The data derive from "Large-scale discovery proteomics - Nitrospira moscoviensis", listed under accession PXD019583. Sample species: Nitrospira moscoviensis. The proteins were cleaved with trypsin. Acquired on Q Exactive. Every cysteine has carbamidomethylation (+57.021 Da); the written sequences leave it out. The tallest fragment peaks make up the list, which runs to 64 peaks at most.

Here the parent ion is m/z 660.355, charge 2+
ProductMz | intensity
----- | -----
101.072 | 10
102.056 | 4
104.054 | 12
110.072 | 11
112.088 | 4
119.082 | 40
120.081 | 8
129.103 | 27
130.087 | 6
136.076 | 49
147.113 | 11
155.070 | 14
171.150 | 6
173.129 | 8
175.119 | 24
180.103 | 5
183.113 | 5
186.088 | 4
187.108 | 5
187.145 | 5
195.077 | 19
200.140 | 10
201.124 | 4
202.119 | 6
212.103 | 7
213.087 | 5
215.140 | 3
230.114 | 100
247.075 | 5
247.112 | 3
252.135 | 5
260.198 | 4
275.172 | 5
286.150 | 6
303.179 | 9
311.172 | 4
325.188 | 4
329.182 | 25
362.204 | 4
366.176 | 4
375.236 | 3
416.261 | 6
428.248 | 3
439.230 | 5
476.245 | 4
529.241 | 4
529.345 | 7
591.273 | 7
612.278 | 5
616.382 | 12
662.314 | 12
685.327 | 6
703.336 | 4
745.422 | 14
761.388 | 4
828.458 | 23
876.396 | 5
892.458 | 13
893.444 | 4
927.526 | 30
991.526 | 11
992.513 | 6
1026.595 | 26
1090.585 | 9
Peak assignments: 175.119 (y1 +R); 303.179 (y2 +Q); 416.261 (y3 +L); 529.345 (y4 +L); 616.382 (y5 +S); 745.422 (y6 +E); 892.458 (y7 +M[+15.9949]); 991.526 (y8 +V); 1090.585 (y9 +V); 230.114 (b2 +TQ); 329.182 (b3 +V); 428.248 (b4 +V); 286.150 (y2-NH3); 828.458 (y7-CH4SO); 927.526 (y8-CH4SO); 1026.595 (y9-CH4SO); 212.103 (b2-H2O); 213.087 (b2-NH3); 311.172 (b3-H2O); 202.119 (a2); 101.072 (Imm-Q); 102.056 (Imm-E); 104.054 (Imm-M); 112.088 (Imm-R-NH3)
Proposed peptide: TQVVM[+15.9949]ESLLQR
Posterior probability: 99%
Elemental formula: C55H98N16O19S
Bond coverage: 9 of 10
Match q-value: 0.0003
Protein: Putative RsbT co-antagonist protein rsbRA (NITMOv2_2687, A0A0K2GE18)
Location: 183-193
Organism: Nitrospira moscoviensis
Neutral mass: 1318.695 Da
Order taken from the database: T1-Q2